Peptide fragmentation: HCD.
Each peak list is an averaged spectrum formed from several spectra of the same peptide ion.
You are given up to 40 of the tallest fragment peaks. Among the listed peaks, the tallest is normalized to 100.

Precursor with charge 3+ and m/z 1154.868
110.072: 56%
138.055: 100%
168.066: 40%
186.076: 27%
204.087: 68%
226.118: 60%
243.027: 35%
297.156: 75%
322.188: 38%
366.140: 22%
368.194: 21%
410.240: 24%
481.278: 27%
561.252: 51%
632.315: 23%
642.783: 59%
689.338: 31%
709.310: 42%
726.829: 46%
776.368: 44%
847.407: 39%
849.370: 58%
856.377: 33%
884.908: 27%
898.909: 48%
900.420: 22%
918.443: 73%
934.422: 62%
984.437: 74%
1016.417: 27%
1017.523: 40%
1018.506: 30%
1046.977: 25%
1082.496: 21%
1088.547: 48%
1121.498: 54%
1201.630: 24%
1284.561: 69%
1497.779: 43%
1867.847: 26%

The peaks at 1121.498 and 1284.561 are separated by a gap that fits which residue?
Observed 163.063, residue mass 163.063, matched to tyrosine (Y).

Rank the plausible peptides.
(+144.10)-FC(+57.02)QEFQHYPAMGGVAPQALAVAASGPGSS(+79.97)FR, 85% / (+144.10)-FC(+57.02)QEFQHYPAMGGVAPQALAVAASGPGS(+79.97)SFR, 15%

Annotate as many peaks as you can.
110.072 -> Imm-H; 226.118 -> int(PQ); 297.156 -> int(APQ); 322.188 -> y2; 368.194 -> int(APQA); 410.240 -> int(PQAL); 481.278 -> int(PQALA); 561.252 -> b7 2+; 632.315 -> y6-H3PO4; 642.783 -> b8 2+; 689.338 -> y7-H3PO4; 709.310 -> b4; 726.829 -> b10 2+; 776.368 -> y8-H3PO4; 847.407 -> y9-H3PO4; 849.370 -> b13 2+; 856.377 -> b5; 898.909 -> b14 2+; 918.443 -> y10-H3PO4; 934.422 -> b15 2+; 984.437 -> b6; 1016.417 -> y10; 1046.977 -> b17 2+; 1082.496 -> b18 2+; 1088.547 -> y12-H3PO4; 1121.498 -> b7; 1201.630 -> y13-H3PO4; 1284.561 -> b8; 1497.779 -> y16-H3PO4; 1867.847 -> b15

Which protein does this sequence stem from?
Pregnancy zone protein (Pzp, Q61838), residues 688 to 718.

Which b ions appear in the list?
b4, b5, b6, b7, b8, b10, b13, b14, b15, b17 and b18.

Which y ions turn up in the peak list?
y2 and y10.